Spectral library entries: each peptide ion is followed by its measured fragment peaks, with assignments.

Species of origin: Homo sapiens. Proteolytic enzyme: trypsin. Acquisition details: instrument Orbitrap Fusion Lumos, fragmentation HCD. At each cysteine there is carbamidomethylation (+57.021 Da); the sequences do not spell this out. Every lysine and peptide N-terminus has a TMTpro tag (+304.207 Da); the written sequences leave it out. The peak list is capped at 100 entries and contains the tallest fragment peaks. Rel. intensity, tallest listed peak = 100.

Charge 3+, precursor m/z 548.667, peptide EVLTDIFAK
110.071: 8
110.300: 2
111.953: 2
112.975: 2
113.025: 1
113.225: 2
114.238: 1
114.944: 2
116.244: 2
116.986: 1
120.081: 46 <F immonium>
120.310: 2
120.515: 2
120.589: 2
120.698: 2
120.727: 2
120.768: 2
121.009: 2
135.232: 2
142.772: 2
157.242: 2
161.946: 2
163.545: 2
170.941: 2
178.404: 100
178.411: 72
190.052: 3
191.117: 5 <FA-CO internal>
197.128: 4
198.971: 3
199.782: 4
201.123: 5
205.562: 2
217.081: 7 <TD internal>
217.200: 2
217.272: 5
219.112: 4 <FA internal>
222.160: 2
230.170: 10
230.761: 2
232.177: 4
233.180: 6
244.375: 2
278.048: 2
293.866: 3
304.269: 2
305.214: 12 <whole tag>
312.154: 3
365.227: 10
374.231: 4
375.055: 3
388.287: 10
390.304: 6
418.299: 21
422.740: 5
434.257: 15 <b_1>
450.319: 2
451.319: 81 <y_1>
483.556: 3
522.357: 66 <y_2>
531.382: 11
532.321: 4
533.325: 47 <b_2>
566.346: 9
608.597: 3
618.413: 4 <a_3>
640.362: 7
646.409: 44 <b_3>
669.425: 41 <y_3>
679.430: 19
705.408: 7
741.909: 8
744.418: 8
747.458: 7 <b_4>
752.432: 4
792.514: 5
819.499: 3
844.475: 3 <b_5-H2O>
861.481: 3
862.483: 97 <b_5>
864.547: 5
929.555: 7
934.593: 12
935.588: 30
936.584: 34
939.594: 23
941.602: 34
975.567: 14 <b_6>
977.274: 3
1156.223: 3
1322.680: 4
1365.997: 3
1531.675: 3
1543.906: 3
Reliability: very strong

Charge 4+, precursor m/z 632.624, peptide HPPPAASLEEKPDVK
110.071: 2 <H immonium>
167.117: 2 <PP-CO internal>
173.128: 2
175.119: 1
178.404: 22
178.411: 20
195.112: 2 <PP internal>
205.064: 2
207.642: 4
213.086: 2 <PD internal>
221.640: 4 <b_1++>
230.170: 6
233.180: 2
248.193: 2
266.149: 3 <PPA internal>
270.166: 11 <b_2++>
304.695: 8
305.214: 12 <whole tag>
318.693: 3 <b_3++>
335.207: 2
337.186: 4 <PPAA internal>
353.221: 4
363.202: 6 <PPPA internal>
381.737: 3 <y_4++>
388.287: 10
388.740: 4
398.283: 2
402.738: 9 <b_5++>
406.244: 2
414.278: 26 <a_1>
434.239: 4 <PPPAA internal>
438.256: 8 <b_6++>
441.270: 7
442.273: 100 <b_1>
451.319: 13 <y_1>
472.767: 12 <b_7-H2O++>
481.772: 9 <b_7++>
503.261: 3
521.270: 2 <PPPAAS internal>
524.316: 2
529.811: 2
533.325: 3
538.314: 3 <b_8++>
539.325: 5 <b_2>
550.388: 13 <y_2>
562.351: 4 <EK internal>
565.822: 2
589.339: 2 <b_11+++>
597.889: 9 <y_5++>
602.835: 5 <b_9++>
606.361: 2
614.348: 4
646.408: 1
653.404: 2 <y_6-H2O++>
657.716: 2
662.410: 7 <y_6++>
662.874: 5
663.385: 4
663.721: 23 <y_13+++>
665.415: 3 <y_3>
667.356: 4 <b_10++>
691.394: 4 <EEK internal>
696.072: 11 <y_14+++>
717.924: 3 <y_7-H2O++>
720.389: 3
726.930: 11 <y_7++>
761.466: 2
762.468: 35 <y_4>
763.396: 1
783.473: 5 <y_8++>
789.451: 2
791.119: 2
804.475: 2 <b_5>
826.488: 1
826.989: 11 <y_9++>
862.507: 10 <y_10++>
883.509: 2 <b_11++>
891.512: 2
892.438: 2
898.025: 5 <y_11++>
903.475: 2
914.510: 2
917.018: 2
937.548: 2 <y_12-H2O++>
946.050: 2
946.552: 19 <y_12++>
962.543: 3 <b_7>
963.539: 4 <b_7 M+1>
965.544: 2
966.045: 3
995.079: 9 <y_13++>
1103.569: 2
1104.572: 2
1130.638: 5
1194.769: 2 <y_5>
1292.724: 1
1297.739: 1
1342.723: 2
1821.772: 1
1821.974: 1
Reliability: very strong

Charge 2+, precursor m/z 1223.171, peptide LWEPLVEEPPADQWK
178.406: 90
178.413: 7
178.416: 3
183.149: 3 <PL-CO internal>
199.786: 2
211.143: 2 <PL internal>
217.243: 1
230.170: 11
232.177: 2
233.180: 6
266.149: 2 <PPA internal>
284.124: 1 <PAD internal>
304.230: 2
305.214: 17 <whole tag>
310.212: 3 <PLV internal>
316.129: 2 <WE internal>
381.176: 10 <PPAD internal>
388.287: 4
390.303: 18 <a_1>
393.249: 2
398.202: 2
412.183: 2 <PADQ internal>
417.295: 2
417.315: 1
418.298: 68 <b_1>
439.254: 3 <EPLV internal>
441.750: 1
442.689: 1
451.320: 30 <y_1>
509.235: 4 <PPADQ internal>
560.386: 3
568.297: 4 <PLVEE internal>
573.317: 4 <y_7++>
576.382: 9 <a_2>
604.377: 33 <b_2>
637.399: 19 <y_2>
665.348: 2 <PLVEEP internal>
667.318: 3
695.312: 4 <PPADQW internal>
705.425: 16 <a_3>
713.326: 1
732.417: 2
733.368: 2
733.420: 100 <b_3>
747.446: 4 <y_3-H2O>
748.431: 11 <y_3-NH3>
765.457: 27 <y_3>
830.473: 7 <b_4>
841.420: 3
880.485: 10 <y_4>
883.415: 2
915.561: 7 <a_5>
916.462: 3
929.374: 2
943.556: 20 <b_5>
948.466: 2
951.520: 5 <y_5>
973.489: 1
984.493: 3
985.492: 5
988.501: 5
990.507: 5
1014.631: 4 <a_6>
1042.625: 21 <b_6>
1048.573: 15 <y_6>
1076.521: 2
1102.544: 1
1127.618: 4 <y_7-H2O>
1145.626: 98 <y_7>
1146.528: 2
1171.667: 15 <b_7>
1191.702: 2
1214.664: 5 <parent-NH3++>
1256.663: 6 <y_8-H2O>
1257.660: 6 <y_8-H2O M+1>
1272.705: 2
1273.722: 3
1274.669: 6 <y_8>
1275.673: 9 <y_8 M+1>
1282.698: 1 <b_8-H2O>
1283.701: 1 <b_8-H2O M+1>
1300.710: 25 <b_8>
1385.699: 4 <y_9-H2O>
1403.712: 8 <y_9>
1404.714: 10 <y_9 M+1>
1502.779: 4 <y_10>
1503.783: 5 <y_10 M+1>
1552.788: 1
1556.787: 1
1557.792: 1
1558.807: 2
1616.889: 1
1681.881: 2
1694.909: 1 <y_12-H2O>
1695.913: 3
1712.916: 6 <y_12>
1713.919: 17
1821.547: 4
1842.975: 1
1954.235: 1
Reliability: very strong